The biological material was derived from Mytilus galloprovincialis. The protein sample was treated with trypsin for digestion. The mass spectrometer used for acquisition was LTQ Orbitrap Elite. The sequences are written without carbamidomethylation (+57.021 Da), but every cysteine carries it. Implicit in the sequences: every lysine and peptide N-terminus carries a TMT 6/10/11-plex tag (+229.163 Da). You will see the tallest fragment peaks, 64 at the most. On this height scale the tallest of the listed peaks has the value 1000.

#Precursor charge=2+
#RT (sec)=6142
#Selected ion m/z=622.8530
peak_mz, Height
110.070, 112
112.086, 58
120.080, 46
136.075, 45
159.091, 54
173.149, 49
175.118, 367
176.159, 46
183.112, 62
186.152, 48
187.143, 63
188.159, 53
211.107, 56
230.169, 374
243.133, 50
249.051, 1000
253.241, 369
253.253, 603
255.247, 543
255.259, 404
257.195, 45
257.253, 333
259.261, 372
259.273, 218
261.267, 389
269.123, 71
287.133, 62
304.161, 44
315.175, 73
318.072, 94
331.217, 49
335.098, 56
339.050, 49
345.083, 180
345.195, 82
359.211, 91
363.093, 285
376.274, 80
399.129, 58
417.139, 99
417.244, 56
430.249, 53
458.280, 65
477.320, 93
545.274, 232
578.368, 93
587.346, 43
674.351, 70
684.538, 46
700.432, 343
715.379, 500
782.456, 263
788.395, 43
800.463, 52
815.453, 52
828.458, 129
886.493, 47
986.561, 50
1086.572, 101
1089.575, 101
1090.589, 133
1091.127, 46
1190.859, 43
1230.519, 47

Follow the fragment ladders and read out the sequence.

The precursor at m/z 622.8530 with charge 2+ has a neutral mass of 1243.691 Da.

With water plus a proton (19.018) as the starting point, the y ladder from the C-terminus reads:
y1 175.118: +156.100 = R
y2 304.161: +129.043 = E
y3 417.244: +113.083 = L/I
y5 587.346: +170.102 = a gap that could be A + V, or G + L/I
y6 700.432: +113.086 = L/I
y7 815.453: +115.021 = D
y8 886.493: +71.040 = A
Remaining mass between the last y ion and MH+: 358.21 = E with the terminal +229.16

b series (read from the N-terminus; start 1.007, a proton):
b1 359.211: +358.204 = E with the terminal +229.16
b2 430.249: +71.038 = A
b3 545.274: +115.025 = D
b5 715.379: +170.105 = a gap that could be A + V, or G + L/I
b6 828.458: +113.079 = L/I
From: last b ion; to: whole peptide (MH+ - H2O); difference: 398.23 = residues not identified by this step

Joining the ladders at b 715.379 and y 587.346: 57.02 = G

It matches EADIGIIER, which is 1243.698 Da by calculation. The mass differences alone cannot distinguish L from I.

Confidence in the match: very strong, 99%
Matched peaks:
- 715.38: b5
- 230.17: tag ion
- 175.12: y1
- 700.43: y6
- 545.27: b3
- 828.46: b6
- 359.21: b1
- 287.13: y2-17
- 112.09: R-17 immonium
- 417.24: y3
- 430.25: b2
- 800.46: a6
- 815.45: y7
- 331.22: a1
- 886.49: y8
- 304.16: y2
- 587.35: y5